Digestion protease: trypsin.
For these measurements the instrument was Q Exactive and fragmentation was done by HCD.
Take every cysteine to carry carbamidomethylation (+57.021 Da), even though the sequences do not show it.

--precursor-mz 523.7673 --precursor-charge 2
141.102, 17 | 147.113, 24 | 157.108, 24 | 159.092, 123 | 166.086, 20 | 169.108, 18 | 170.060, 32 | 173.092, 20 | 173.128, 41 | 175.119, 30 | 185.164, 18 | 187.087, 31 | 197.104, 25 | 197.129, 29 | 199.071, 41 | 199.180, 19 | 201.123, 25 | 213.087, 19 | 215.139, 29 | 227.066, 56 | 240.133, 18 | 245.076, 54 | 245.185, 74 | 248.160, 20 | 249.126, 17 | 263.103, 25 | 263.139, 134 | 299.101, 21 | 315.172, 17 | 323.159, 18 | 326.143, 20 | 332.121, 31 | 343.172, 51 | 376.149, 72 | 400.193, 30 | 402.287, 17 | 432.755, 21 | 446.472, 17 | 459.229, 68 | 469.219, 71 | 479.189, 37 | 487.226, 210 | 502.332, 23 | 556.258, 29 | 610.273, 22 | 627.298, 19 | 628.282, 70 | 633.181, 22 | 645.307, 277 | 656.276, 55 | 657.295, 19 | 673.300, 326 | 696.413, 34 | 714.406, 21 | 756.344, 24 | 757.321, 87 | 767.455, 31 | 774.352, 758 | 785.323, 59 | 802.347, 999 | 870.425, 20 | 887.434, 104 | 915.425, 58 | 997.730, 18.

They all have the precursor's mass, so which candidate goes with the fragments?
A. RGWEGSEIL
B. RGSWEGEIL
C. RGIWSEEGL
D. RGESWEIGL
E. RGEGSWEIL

Option: E; peptide: RGEGSWEIL. b and y ions matched: 4 for A, 4 for B, 1 for C, 2 for D and 7 for E.

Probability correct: 0.99
Peak identities: imm W at 159.092, b2-NH3 at 197.104, y2 at 245.185, b3-NH3 at 326.143, b3 at 343.172, b4 at 400.193, a5 at 459.229, b5-H2O at 469.219, b5 at 487.226, a6 at 645.307, b6-NH3 at 656.276, b6 at 673.300, a7 at 774.352, b7-NH3 at 785.323, b7 at 802.347, a8 at 887.434, b8 at 915.425